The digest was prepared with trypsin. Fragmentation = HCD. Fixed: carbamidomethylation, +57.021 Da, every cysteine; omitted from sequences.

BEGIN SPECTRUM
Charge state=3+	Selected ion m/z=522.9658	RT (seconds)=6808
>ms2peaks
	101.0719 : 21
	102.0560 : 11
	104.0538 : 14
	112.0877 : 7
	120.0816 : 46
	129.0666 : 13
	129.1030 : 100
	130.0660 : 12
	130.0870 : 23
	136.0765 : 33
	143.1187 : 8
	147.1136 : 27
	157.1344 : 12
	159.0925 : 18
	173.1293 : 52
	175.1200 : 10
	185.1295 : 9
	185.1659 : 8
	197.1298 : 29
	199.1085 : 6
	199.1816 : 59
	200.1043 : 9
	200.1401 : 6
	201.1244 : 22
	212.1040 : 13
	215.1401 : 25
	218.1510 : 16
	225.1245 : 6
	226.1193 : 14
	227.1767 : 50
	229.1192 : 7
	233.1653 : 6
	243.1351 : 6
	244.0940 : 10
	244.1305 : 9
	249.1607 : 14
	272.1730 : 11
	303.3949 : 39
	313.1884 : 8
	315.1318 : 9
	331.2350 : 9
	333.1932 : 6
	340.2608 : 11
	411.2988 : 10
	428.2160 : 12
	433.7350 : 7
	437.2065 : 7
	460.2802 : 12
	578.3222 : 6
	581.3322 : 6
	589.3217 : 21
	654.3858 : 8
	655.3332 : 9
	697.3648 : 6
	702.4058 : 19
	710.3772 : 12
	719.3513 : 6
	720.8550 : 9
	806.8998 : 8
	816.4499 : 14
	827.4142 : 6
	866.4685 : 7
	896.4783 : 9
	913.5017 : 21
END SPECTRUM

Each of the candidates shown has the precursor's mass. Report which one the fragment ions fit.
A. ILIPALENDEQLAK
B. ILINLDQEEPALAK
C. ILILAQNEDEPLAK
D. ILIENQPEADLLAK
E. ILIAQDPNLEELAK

E

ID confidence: 0.99
Peak annotations: 101.0719 = imm Q, 102.0560 = imm E, 129.1030 = y1-H2O, 130.0870 = y1-NH3, 147.1136 = y1, 199.1816 = a2, 200.1401 = y2-H2O, 201.1244 = y2-NH3, 218.1510 = y2, 227.1767 = b2, 313.1884 = int IAQ, 315.1318 = int AQD, 331.2350 = y3, 340.2608 = b3, 411.2988 = b4, 428.2160 = int IAQD, 460.2802 = y4, 589.3217 = y5, 654.3858 = b6, 702.4058 = y6, 816.4499 = y7, 896.4783 = y8-NH3, 913.5017 = y8